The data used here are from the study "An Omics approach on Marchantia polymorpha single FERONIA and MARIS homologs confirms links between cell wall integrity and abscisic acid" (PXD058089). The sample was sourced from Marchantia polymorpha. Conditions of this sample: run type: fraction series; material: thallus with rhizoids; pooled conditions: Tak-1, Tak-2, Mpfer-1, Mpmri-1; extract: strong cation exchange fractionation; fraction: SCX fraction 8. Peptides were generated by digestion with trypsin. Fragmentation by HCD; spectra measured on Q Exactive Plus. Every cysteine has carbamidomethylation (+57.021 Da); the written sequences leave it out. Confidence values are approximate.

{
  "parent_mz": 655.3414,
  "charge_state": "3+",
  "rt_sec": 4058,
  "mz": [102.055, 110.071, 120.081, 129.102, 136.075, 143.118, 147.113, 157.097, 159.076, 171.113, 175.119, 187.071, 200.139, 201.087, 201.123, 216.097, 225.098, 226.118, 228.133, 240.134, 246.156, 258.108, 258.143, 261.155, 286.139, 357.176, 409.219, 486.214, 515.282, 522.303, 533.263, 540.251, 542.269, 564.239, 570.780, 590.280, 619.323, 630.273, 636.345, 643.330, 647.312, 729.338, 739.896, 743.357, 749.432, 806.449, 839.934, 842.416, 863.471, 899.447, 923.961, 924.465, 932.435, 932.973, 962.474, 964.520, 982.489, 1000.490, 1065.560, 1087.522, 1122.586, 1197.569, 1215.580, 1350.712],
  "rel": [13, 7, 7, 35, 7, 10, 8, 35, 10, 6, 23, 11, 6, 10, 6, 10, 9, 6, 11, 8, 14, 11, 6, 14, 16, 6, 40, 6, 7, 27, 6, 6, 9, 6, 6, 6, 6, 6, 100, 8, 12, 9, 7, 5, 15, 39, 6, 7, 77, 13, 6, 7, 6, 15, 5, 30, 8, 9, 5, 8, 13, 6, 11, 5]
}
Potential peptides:
1. VGEAEKDLGTTGGINLYAR (prob. 0.99)
Formula: C84H138N24O30; Mass error: +0.7 ppm; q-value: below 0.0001; From protein: Importin subunit alpha (AXG93_154s1720, A0A176VIB3); Residues: 442-460; Protein's organism: Marchantia polymorpha; Measured neutral mass: 1963.002 Da
Marked peaks: 102.055 = E immonium, 129.102 = a2+, 136.075 = Y immonium, 143.118 = LG-CO internal, 157.097 = b2+, 159.076 = GT internal, 171.113 = LG internal, 175.119 = y1+, 187.071 = GE internal, 200.139 = IN-CO internal, 201.087 = EA internal, 216.097 = TGG internal, 228.133 = IN internal, 246.156 = y2+, 258.108 = GEA internal, 258.143 = a3+, 286.139 = b3+, 357.176 = b4+, 409.219 = y3+, 486.214 = b5+, 522.303 = y4+, 542.269 = b11-H2O++, 570.780 = b12-H2O++, 619.323 = y5-NH3+, 636.345 = y5+, 729.338 = b7+, 739.896 = y14++, 749.432 = y6+, 806.449 = y7+, 839.934 = y16++, 842.416 = b8+, 863.471 = y8+, 899.447 = b9+, 923.961 = y18-H2O++, 924.465 = y18-NH3++, 932.973 = y18++, 964.520 = y9+, 982.489 = b10-H2O+, 1000.490 = b10+, 1065.560 = y10+, 1122.586 = y11+, 1197.569 = b13-H2O+, 1215.580 = b13+